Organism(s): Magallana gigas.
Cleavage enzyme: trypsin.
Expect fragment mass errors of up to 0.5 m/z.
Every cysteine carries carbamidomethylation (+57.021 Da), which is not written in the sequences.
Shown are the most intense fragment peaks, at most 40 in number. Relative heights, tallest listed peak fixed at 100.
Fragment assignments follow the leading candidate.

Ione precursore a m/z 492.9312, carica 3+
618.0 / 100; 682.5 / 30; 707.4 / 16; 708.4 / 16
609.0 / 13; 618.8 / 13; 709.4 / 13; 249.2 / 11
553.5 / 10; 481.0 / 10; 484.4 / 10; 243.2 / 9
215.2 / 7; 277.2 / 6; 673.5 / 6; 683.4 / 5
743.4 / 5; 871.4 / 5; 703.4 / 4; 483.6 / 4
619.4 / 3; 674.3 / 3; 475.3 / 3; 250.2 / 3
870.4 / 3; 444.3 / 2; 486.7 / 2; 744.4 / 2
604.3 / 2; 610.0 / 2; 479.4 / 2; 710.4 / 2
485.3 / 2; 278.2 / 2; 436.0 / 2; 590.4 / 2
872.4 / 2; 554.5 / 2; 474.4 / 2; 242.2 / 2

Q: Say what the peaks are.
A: y11^2 at 618.0; y11-18^2 at 609.0; y10^2 at 553.5; b2 at 243.2; a2 at 215.2; b8-17 at 871.4; b6 at 703.4; y8^2 at 444.3; b8-17+i at 872.4

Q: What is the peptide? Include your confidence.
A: NQEM(+15.99)AIGKTVIEK [good, 95%]

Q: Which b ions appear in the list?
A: b2 and b6.